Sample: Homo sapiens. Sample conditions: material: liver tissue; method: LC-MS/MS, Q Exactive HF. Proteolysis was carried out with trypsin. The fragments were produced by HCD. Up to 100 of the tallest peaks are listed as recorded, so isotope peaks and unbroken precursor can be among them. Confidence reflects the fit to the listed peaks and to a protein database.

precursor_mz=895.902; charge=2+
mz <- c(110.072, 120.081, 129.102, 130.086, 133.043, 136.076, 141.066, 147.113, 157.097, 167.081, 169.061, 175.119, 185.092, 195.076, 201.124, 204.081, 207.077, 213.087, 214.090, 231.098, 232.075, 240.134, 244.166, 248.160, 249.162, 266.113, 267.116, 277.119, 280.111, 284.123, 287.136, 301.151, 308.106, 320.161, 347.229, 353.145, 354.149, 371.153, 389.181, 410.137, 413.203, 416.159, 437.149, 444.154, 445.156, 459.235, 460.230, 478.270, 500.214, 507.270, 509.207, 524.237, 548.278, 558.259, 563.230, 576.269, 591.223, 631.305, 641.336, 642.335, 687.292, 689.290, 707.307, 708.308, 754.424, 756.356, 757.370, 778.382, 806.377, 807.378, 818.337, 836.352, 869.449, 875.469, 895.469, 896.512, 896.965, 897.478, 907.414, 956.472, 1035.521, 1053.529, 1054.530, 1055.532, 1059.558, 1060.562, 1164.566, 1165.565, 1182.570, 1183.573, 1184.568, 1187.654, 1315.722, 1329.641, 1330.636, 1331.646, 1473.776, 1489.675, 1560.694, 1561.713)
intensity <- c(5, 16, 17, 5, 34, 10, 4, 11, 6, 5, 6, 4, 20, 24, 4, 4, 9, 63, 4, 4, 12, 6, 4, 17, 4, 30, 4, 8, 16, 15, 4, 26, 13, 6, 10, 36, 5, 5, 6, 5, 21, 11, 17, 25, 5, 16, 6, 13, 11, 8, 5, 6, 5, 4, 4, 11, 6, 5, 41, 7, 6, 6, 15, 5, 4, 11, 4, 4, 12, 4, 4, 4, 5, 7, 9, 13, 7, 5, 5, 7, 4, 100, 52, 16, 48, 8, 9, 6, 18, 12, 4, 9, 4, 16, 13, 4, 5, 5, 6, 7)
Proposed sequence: [+42.0106]-TSAC[+57.0215]FEPSLDYMVTK, probability 99%
Mods: acetylation on the N-terminus and carbamidomethylation on C4
Formula: C78H119N17O27S2
Calculated monoisotopic mass: 1789.7903 Da
Explained intensity: 56%
Protein match: Carbamoyl-phosphate synthase [ammonia], mitochondrial (CPS1, P31327)
Position in protein: 758-772
Protein's organism: Homo sapiens
Observed mass: 1789.789 Da
Residues whose order the peaks leave open: T1-S2
Ions assigned: 120.081 imm F, 129.102 y1-H2O, 130.086 y1-NH3, 133.043 imm C(cam), 136.076 imm Y, 147.113 y1, 213.087 b2-H2O, 214.090 b2-H2O M+1, 231.098 b2, 248.160 y2, 249.162 y2 M+1, 284.123 b3-H2O, 347.229 y3, 410.137 internal DYM, 413.203 internal PSLD, 437.149 internal C[+57.0215]FE, 444.154 b4-H2O, 445.156 b4-H2O M+1, 478.270 y4, 509.207 internal DYMV, 576.269 internal PSLDY, 591.223 b5-H2O, 641.336 y5, 642.335 y5 M+1, 707.307 internal PSLDYM, 708.308 internal PSLDYM M+1, 756.356 y6, 869.449 y7, 956.472 y8, 1035.521 y9-H2O, 1053.529 y9, 1054.530 y9 M+1, 1055.532 y9 M+2, 1164.566 y10-H2O, 1165.565 y10-H2O M+1, 1182.570 y10, 1183.573 y10 M+1, 1184.568 y10 M+2, 1329.641 y11, 1330.636 y11 M+1, 1331.646 y11 M+2, 1489.675 y12, 1560.694 y13